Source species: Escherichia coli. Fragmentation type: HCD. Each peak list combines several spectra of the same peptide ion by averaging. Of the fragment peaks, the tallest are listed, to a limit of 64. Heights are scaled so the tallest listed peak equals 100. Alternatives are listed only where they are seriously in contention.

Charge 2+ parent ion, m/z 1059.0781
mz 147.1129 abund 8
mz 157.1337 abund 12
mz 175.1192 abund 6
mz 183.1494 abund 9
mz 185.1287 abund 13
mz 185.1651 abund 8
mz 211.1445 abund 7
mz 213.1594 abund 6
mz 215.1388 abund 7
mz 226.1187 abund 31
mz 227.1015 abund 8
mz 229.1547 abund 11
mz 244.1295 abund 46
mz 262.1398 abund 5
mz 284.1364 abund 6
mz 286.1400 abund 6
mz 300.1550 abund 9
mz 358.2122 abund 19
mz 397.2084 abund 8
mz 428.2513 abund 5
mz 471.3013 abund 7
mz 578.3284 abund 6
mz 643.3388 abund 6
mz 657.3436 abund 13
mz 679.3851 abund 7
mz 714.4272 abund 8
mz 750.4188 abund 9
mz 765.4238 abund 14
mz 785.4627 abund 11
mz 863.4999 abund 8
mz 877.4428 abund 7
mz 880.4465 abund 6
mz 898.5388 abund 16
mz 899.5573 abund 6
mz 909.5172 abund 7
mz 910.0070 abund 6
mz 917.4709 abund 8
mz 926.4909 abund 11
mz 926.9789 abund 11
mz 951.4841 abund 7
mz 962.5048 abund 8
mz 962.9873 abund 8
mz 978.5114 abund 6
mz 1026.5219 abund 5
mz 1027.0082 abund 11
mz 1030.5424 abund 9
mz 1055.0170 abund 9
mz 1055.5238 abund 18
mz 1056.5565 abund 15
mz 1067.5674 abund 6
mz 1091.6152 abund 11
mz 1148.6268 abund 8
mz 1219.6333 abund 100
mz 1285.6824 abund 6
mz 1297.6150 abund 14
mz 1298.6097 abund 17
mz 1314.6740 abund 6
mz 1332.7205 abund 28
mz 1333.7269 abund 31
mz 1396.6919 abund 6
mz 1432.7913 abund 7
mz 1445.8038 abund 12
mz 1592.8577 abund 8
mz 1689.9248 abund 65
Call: LALGDSQVEIEVLATGLNFK
P(correct): 90%
Close rivals: none in contention
Modifications: none
Chemical formula: C95H157N23O31
Backbone bonds with an ion: 9 of 19
Peak identities:
mz 147.1129 abund 8 (y1)
mz 157.1337 abund 12 (a2)
mz 175.1192 abund 6 (?)
mz 183.1494 abund 9 (?)
mz 185.1287 abund 13 (b2)
mz 185.1651 abund 8 (?)
mz 211.1445 abund 7 (?)
mz 213.1594 abund 6 (?)
mz 215.1388 abund 7 (?)
mz 226.1187 abund 31 (?)
mz 227.1015 abund 8 (?)
mz 229.1547 abund 11 (?)
mz 244.1295 abund 46 (?)
mz 262.1398 abund 5 (?)
mz 284.1364 abund 6 (?)
mz 286.1400 abund 6 (?)
mz 300.1550 abund 9 (?)
mz 358.2122 abund 19 (?)
mz 397.2084 abund 8 (?)
mz 428.2513 abund 5 (?)
mz 471.3013 abund 7 (?)
mz 578.3284 abund 6 (y5)
mz 643.3388 abund 6 (?)
mz 657.3436 abund 13 (?)
mz 679.3851 abund 7 (y6)
mz 714.4272 abund 8 (?)
mz 750.4188 abund 9 (y7)
mz 765.4238 abund 14 (?)
mz 785.4627 abund 11 (?)
mz 863.4999 abund 8 (y8)
mz 877.4428 abund 7 (?)
mz 880.4465 abund 6 (?)
mz 898.5388 abund 16 (?)
mz 899.5573 abund 6 (?)
mz 909.5172 abund 7 (?)
mz 910.0070 abund 6 (?)
mz 917.4709 abund 8 (?)
mz 926.4909 abund 11 (?)
mz 926.9789 abund 11 (?)
mz 951.4841 abund 7 (?)
mz 962.5048 abund 8 (?)
mz 962.9873 abund 8 (?)
mz 978.5114 abund 6 (?)
mz 1026.5219 abund 5 (b10)
mz 1027.0082 abund 11 (?)
mz 1030.5424 abund 9 (?)
mz 1055.0170 abund 9 (?)
mz 1055.5238 abund 18 (?)
mz 1056.5565 abund 15 (?)
mz 1067.5674 abund 6 (?)
mz 1091.6152 abund 11 (y10)
mz 1148.6268 abund 8 (?)
mz 1219.6333 abund 100 (?)
mz 1285.6824 abund 6 (?)
mz 1297.6150 abund 14 (?)
mz 1298.6097 abund 17 (?)
mz 1314.6740 abund 6 (?)
mz 1332.7205 abund 28 (?)
mz 1333.7269 abund 31 (y12)
mz 1396.6919 abund 6 (?)
mz 1432.7913 abund 7 (y13)
mz 1445.8038 abund 12 (?)
mz 1592.8577 abund 8 (?)
mz 1689.9248 abund 65 (?)